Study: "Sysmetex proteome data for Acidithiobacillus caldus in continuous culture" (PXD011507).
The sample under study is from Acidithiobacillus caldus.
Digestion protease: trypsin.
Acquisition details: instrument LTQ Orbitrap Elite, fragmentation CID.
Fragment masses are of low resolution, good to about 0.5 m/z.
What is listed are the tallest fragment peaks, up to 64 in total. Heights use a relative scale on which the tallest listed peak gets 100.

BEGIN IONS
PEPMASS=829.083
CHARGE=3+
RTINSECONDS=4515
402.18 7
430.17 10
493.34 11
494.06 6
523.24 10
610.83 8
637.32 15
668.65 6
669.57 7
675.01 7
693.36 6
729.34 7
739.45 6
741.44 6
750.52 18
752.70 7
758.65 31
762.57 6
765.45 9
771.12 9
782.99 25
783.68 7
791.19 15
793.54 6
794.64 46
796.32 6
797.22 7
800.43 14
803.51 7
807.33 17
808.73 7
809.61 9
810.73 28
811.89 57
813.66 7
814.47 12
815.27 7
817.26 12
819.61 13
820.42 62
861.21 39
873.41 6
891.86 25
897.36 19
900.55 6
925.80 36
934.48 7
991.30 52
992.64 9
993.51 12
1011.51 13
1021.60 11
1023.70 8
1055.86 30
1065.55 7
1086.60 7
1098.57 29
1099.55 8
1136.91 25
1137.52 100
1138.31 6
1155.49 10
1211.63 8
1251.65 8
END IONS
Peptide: VLYEMEGVSEEVAREAFSLGAAK
P(correct): 0.99
Modified residues: none
Intensity explained: 38%
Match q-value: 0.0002
From protein: Large ribosomal subunit protein uL16 (rplP, A0A1E7YQN8)
Protein's organism: Acidithiobacillus caldus
Observed mass: 2484.227 Da
Peaks accounted for:
- y7, 693.36
- y14²⁺, 739.45
- y14³⁺, 493.34
- y15²⁺, 782.99
- y17²⁺, 861.21
- y18²⁺, 925.80
- y19²⁺, 991.30
- y20²⁺, 1055.86
- y21²⁺, 1136.91
- y21³⁺, 758.65
- b6, 765.45
- b10, 1137.52
- b16²⁺, 897.36